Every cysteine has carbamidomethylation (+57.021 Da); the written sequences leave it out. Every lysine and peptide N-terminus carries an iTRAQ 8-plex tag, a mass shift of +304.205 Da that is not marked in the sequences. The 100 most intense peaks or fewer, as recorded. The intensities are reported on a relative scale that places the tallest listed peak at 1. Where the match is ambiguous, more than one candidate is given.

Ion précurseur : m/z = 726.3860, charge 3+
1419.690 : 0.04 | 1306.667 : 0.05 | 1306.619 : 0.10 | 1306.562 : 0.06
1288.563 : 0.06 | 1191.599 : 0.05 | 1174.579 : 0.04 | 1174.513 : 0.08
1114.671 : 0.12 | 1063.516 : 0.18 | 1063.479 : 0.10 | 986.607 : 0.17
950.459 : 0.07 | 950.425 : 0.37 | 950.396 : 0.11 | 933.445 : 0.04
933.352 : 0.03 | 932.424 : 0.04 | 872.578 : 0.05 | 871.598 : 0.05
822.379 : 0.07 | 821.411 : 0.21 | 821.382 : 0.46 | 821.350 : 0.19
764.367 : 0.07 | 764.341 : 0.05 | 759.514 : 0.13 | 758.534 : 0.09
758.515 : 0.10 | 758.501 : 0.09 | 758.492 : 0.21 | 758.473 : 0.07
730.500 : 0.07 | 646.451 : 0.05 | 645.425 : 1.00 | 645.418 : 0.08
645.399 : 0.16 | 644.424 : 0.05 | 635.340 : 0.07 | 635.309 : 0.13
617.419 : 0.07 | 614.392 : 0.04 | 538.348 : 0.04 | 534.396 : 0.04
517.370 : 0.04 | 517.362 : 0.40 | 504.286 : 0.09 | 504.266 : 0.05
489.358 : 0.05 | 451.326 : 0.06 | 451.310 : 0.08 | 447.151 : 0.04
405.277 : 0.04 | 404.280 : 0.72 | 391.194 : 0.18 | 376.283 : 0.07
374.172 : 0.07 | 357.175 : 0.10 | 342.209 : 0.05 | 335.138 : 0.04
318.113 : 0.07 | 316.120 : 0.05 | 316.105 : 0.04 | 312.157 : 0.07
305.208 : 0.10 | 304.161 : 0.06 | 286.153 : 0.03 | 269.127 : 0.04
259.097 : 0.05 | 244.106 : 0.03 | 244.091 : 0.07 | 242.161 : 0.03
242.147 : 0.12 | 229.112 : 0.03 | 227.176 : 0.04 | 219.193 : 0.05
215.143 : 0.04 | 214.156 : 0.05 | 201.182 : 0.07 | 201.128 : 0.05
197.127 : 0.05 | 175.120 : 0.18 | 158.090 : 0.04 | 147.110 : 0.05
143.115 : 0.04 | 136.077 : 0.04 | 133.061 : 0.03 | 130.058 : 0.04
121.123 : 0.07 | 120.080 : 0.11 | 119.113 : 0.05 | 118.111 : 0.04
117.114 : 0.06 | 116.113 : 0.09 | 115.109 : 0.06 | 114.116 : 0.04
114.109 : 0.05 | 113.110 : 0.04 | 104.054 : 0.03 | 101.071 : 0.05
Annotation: immonium Q (101.071) | immonium M (104.054) | reporter (113.110) | reporter (114.109) | reporter (114.116) | reporter (115.109) | reporter (116.113) | reporter (117.114) | reporter (118.111) | reporter (119.113) | reporter (121.123) | y1-NH3 (158.090) | y1 (175.120) | internal IL (227.176) | internal DQ (244.091) | y2-H2O (286.153) | y2 (304.161) | internal GEM (318.113) | internal LDQ (357.175) | y3-NH3 (374.172) | a1 (376.283) | y3 (391.194) | b1 (404.280) | y4 (504.286) | b2 (517.362) | a3 (617.419) | y5 (635.309) | b3 (645.425) | b4 (758.501) | y6 (764.367) | y7 (821.382) | y7 iso1 (822.379) | b5 (871.598) | y8-H2O (932.424) | y8 (950.425) | b6 (986.607) | y9 (1063.516) | b7 (1114.671) | y11-H2O (1288.563) | y11 (1306.619) | y12 (1419.690)
Call: VLQILDQLEGEMISER (confidence 99%)
Formula: C87[13C]7H161N24[15N]O31S
Calculated mass: 2176.1716 Da
Mass error: -16.3 ppm
Share of listed intensity explained: 59%
Backbone bonds with an ion: 15 of 15
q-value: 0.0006
Precursor neutral mass: 2176.136 Da
Order not fixed by the main ion series: none

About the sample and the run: The material is from Arachis hypogaea. Digestion of the proteins employed trypsin. Measured on TripleTOF 5600.